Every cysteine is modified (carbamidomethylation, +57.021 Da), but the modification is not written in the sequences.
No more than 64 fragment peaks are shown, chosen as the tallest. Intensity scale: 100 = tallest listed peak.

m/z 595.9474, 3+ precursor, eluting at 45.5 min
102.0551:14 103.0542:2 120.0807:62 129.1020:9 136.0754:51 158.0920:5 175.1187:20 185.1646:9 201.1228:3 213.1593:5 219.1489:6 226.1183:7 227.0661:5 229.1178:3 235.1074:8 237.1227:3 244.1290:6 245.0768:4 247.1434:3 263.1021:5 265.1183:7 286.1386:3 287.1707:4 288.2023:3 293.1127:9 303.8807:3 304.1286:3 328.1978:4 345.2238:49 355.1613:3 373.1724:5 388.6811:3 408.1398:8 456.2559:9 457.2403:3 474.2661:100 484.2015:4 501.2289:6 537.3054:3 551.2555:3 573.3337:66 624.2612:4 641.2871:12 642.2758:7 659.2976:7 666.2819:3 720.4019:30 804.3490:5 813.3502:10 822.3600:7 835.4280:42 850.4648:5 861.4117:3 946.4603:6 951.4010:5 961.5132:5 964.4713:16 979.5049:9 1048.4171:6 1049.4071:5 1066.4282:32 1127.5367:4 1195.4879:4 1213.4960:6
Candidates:
#1 N(+0.98)KEQGTYEDFVEGLR: 0.98
Modified residues: deamidation on N1
Formula: C77H116N20O29
Calculated monoisotopic mass: 1784.8217 Da
Share of listed intensity explained: 90%
Bonds covered: 12 of 14
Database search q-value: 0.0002
Organism: Homo sapiens
Stretches of unproven order: N1-K2, G5-T6
Fragment matches:
y4 474.27
y5 573.33
Imm-F 120.08
Imm-Y 136.08
y3 345.22
y7 835.43
b9 1066.43
y6 720.40
y1 175.12
y8 964.47
Imm-E 102.06
b6-H2O 641.29
y4-H2O 456.26
int. YE 293.11
int. DF-CO 235.11
int. YED 408.14
int. TY 265.12
b6 659.30
b7 822.36
b2-H2O 226.12
b6-NH3 642.28
b4 501.23
y8-H2O 946.46
int. FV-CO 219.15
b10 1213.50
b2 244.13
b9-H2O 1048.42
y1-NH3 158.09
b7-H2O 804.35
b9-NH3 1049.41
int. DF 263.10
int. ED-H2O 227.07
b3 373.17
b8 951.40
y5^2 287.17
y3-NH3 328.20
b4-NH3 484.20
y9 1127.54
b10-H2O 1195.49
int. ED 245.08
b3-H2O 355.16
int. VE 229.12
int. FV 247.14
y2 288.20
y4-NH3 457.24
int. TY-CO 237.12
int. VEG 286.14
int. VE-CO 201.12

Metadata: In terms of species, the sample is from Homo sapiens. Experimental condition: material: right atrium biopsy; clinical group: mitral valve regurgitation; fraction: 11. The digesting enzyme was trypsin. Measured on Q Exactive (HCD).